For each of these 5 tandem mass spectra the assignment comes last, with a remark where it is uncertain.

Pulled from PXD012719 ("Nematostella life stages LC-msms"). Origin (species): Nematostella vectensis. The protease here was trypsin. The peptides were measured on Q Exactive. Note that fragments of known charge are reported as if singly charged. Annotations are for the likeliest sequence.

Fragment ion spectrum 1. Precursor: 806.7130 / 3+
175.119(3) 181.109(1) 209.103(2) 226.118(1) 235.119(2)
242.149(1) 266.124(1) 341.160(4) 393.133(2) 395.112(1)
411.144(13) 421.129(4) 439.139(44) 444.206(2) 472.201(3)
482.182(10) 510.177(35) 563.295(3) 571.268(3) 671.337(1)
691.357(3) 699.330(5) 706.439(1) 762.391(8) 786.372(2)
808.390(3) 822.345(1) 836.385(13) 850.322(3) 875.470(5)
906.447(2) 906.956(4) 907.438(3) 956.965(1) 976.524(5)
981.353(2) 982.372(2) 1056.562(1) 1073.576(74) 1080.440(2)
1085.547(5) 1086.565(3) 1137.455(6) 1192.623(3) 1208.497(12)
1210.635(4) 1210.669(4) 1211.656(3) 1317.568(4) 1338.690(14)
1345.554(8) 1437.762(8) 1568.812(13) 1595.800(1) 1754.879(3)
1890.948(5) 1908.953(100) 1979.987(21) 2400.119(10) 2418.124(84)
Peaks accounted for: 175.119 is y1, 563.295 is y5, 691.357 is y6, 762.391 is y7, 875.470 is y8, 976.524 is y9, 1073.576 is y10, 1210.635 is y11, 1338.690 is y13, 1437.762 is y14, 1568.812 is y15, 1754.879 is y16, 906.447 is y17^2+, 1908.953 is y18, 1979.987 is y19, 439.139 is b4, 510.177 is b5, 850.322 is b8, 1080.440 is b10, 1137.455 is b11, 1208.497 is b12, 1345.554 is b13, 1192.623 is y11-18, 1890.948 is y18-18, 421.129 is b4-18, 482.182 is b9-18^2+, 411.144 is a4, 1317.568 is a13, 2418.124 is prec, 181.109 is int(HA-28), 209.103 is int(HA), 226.118 is int(APG), 235.119 is int(HP), 266.124 is int(GAH), 341.160 is int(PGW), 472.201 is int(PGWM), 571.268 is int(PGWMV), 906.956 is y17^2+ M+1
Best match: C(+39.99)GTHAPGWMVGAHPTLAQGMVTR, 70%; or other, 30%

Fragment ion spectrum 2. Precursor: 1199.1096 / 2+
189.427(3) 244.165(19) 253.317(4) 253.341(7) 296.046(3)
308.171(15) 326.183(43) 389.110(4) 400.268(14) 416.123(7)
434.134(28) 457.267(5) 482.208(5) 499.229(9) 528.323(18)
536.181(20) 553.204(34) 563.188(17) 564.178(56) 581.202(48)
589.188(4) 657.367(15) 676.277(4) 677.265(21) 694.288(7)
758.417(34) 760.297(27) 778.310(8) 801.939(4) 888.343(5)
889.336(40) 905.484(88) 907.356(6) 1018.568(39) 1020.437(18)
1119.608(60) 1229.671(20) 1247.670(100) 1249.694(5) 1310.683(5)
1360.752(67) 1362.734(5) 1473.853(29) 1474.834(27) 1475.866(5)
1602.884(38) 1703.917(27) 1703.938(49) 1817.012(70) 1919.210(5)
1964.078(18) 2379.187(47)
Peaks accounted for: 244.165 is y2, 400.268 is y3, 528.323 is y4, 657.367 is y5, 758.417 is y6, 905.484 is y7, 1018.568 is y8, 1119.608 is y9, 1247.670 is y10, 1360.752 is y11, 1473.853 is y12, 1602.884 is y13, 801.939 is y13^2+, 1703.938 is y14, 1817.012 is y15, 1964.078 is y16, 434.134 is b4, 581.202 is b5, 694.288 is b6, 1229.671 is y10-18, 416.123 is b4-18, 563.188 is b5-18, 564.178 is b5-17, 676.277 is b6-18, 677.265 is b6-17, 778.310 is b7-17, 907.356 is b8-17, 1020.437 is b9-17, 553.204 is a5, 457.267 is int(LTEL)
Best match: QGPC(+47.98)FLTELIQTIFTEQRPK, 85%; or other, 15%
Precursor error: +0.0 ppm; Explained intensity: 75%

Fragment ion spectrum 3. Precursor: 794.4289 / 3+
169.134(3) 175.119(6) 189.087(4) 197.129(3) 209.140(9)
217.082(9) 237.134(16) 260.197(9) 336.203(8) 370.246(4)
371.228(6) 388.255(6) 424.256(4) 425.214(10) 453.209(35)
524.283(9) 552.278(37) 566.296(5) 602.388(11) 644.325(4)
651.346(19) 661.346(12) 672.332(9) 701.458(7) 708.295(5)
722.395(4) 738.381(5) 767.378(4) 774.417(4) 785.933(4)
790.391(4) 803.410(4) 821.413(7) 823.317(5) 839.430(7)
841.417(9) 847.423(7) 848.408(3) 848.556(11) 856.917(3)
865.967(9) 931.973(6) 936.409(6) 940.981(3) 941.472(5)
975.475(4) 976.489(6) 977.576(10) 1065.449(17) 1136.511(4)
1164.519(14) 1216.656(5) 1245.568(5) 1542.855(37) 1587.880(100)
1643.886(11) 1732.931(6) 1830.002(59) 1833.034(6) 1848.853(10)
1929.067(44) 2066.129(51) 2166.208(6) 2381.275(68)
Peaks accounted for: 260.197 is y2, 388.255 is y3, 602.388 is y5, 701.458 is y6, 977.576 is y8, 1216.656 is y11, 1542.855 is y14, 1643.886 is y15, 865.967 is y16^2+, 1830.002 is y17, 1929.067 is y18, 2066.129 is y19, 217.082 is b2, 453.209 is b4, 552.278 is b5, 651.346 is b6, 738.381 is b7, 839.430 is b8, 767.378 is b15^2+, 940.981 is b18^2+, 370.246 is y3-18, 371.228 is y3-17, 821.413 is b8-18, 931.973 is b18-18^2+, 189.087 is a2, 425.214 is a4, 524.283 is a5, 2381.275 is prec, 209.140 is int(VH-28), 237.134 is int(VH), 336.203 is int(VHV), 566.296 is int(PTKD(-18.01)AA)
Best match: SEVHVVSTPTKD(-18.01)AAEFVTIQLK, 80%; or SEVHVVSTPT(-18.01)KDAAEFVTIQLK, 5%; or other, 15%

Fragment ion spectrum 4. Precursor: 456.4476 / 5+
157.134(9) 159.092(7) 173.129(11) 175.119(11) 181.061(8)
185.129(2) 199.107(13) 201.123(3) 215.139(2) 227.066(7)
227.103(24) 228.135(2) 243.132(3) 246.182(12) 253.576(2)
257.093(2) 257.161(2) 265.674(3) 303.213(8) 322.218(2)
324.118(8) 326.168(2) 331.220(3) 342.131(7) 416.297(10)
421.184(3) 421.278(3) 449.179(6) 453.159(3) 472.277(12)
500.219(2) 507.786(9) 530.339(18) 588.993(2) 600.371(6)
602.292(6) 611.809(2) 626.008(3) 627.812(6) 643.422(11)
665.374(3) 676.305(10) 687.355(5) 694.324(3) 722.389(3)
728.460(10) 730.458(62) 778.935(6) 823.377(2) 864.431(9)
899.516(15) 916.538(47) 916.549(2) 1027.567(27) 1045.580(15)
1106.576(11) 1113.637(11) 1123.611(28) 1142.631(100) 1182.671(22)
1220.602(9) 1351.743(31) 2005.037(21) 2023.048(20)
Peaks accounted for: 246.182 is y2, 472.277 is y4, 600.371 is y5, 728.460 is y6, 421.278 is y7^2+, 1182.671 is y10, 665.374 is y11^2+, 722.389 is y12^2+, 778.935 is y13^2+, 588.993 is y15^3+, 2023.048 is y17, 2005.037 is y17-18
Best match: AAIEEAHLNFPEDLKKPEVK, 75%; or other, 25%

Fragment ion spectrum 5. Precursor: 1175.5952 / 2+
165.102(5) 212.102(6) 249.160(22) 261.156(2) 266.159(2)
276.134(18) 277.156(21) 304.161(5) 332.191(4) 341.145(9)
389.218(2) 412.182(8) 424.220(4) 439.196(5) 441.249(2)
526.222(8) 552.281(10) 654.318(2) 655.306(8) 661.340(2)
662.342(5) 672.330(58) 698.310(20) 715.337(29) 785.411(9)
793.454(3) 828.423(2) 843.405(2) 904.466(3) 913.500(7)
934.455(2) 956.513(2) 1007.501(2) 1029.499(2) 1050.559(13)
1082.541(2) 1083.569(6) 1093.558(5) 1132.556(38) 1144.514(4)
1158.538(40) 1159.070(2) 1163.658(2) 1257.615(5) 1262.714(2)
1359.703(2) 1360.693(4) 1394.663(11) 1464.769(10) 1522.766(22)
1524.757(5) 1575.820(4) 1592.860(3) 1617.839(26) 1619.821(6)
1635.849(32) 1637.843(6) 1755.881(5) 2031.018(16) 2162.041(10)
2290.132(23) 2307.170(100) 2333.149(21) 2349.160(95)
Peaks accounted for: 261.156 is y2, 332.191 is y3, 672.330 is y6, 785.411 is y7, 956.513 is y8, 1093.558 is y9, 1635.849 is y14, 277.156 is b2, 424.220 is b3, 552.281 is b4, 715.337 is b5, 843.405 is b6, 1144.514 is b9, 1257.615 is b10, 1394.663 is b11, 654.318 is y6-18, 655.306 is y6-17, 1617.839 is y14-18, 698.310 is b5-17, 249.160 is a2, 341.145 is int(PNE), 389.218 is int(IFQ), 412.182 is int(PNEA), 439.196 is int(FQY), 526.222 is int(PNEAN)
Best match: YIFQYQSDVIHK(+43.01)IPNEANK, 75%; or other, 25%